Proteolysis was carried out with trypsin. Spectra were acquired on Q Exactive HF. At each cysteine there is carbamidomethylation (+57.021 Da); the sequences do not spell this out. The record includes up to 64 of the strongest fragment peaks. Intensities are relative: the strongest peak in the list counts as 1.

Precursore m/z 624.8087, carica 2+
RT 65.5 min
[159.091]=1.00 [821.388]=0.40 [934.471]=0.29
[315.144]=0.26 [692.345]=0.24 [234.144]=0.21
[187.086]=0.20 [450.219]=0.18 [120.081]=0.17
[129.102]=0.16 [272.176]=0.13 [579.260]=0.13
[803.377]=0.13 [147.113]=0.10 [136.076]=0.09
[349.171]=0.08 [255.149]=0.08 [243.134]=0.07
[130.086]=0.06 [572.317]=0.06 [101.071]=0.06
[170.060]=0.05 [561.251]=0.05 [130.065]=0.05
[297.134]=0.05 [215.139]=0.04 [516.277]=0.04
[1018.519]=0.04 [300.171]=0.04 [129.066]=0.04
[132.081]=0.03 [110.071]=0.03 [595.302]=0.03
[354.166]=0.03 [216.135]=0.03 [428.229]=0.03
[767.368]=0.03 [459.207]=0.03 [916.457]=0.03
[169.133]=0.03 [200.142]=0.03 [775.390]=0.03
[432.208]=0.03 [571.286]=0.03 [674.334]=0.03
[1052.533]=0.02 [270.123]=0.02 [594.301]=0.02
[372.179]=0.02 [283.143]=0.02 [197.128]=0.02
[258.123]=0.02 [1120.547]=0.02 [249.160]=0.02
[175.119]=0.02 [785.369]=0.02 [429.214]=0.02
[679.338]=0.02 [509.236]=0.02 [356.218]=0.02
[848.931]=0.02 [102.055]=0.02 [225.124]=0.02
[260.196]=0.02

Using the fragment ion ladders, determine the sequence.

Converting the precursor at m/z 624.8087 (2+) to neutral mass gives 1247.603 Da.

y series from the C-terminal end, starting value H2O + H+ (19.018):
y1 147.113: +128.095 = K
y2 234.144: +87.031 = S
y3 349.171: +115.027 = D
y4 450.219: +101.048 = T
y5 579.260: +129.041 = E
y6 692.345: +113.085 = L/I
y7 821.388: +129.043 = E
y8 934.471: +113.083 = L/I
y9 1120.547: +186.076 = W
Last y ion to MH+: 128.06 = a gap that fits Q, or A + G (order open)

The b series goes from the N-terminus, and its starting value is a proton (1.007):
b? 129.066: +128.059 = a gap that fits Q, or A + G (order open)
b? 315.144: +186.078 = W
b? 428.229: +113.085 = L/I

Result: <gap 128.059>WLELETDSK, incomplete where a mass is shown. I and L are not distinguished.

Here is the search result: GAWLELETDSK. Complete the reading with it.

Gap 128.059 -> GA (128.059)
The peptide's calculated mass is 1247.603 Da.

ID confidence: 99%
Matched peaks: {"101.07": "a2", "102.06": "Imm-E", "129.07": "b2", "129.10": "y1-H2O", "130.09": "y1-NH3", "147.11": "y1", "159.09": "Imm-W", "215.14": "LE-CO internal", "216.14": "y2-H2O", "225.12": "LE-H2O internal", "234.14": "y2", "243.13": "LE internal", "258.12": "AW internal", "272.18": "WL-CO internal", "297.13": "b3-H2O", "300.17": "WL internal", "315.14": "b3", "349.17": "y3", "354.17": "ELE-H2O internal", "356.22": "LEL internal", "372.18": "ELE internal", "428.23": "b4", "429.21": "WLE internal", "432.21": "y4-H2O", "450.22": "y4", "459.21": "LETD internal", "561.25": "y5-H2O", "579.26": "y5", "674.33": "y6-H2O", "692.35": "y6", "803.38": "y7-H2O", "821.39": "y7", "916.46": "y8-H2O", "934.47": "y8", "1120.55": "y9"}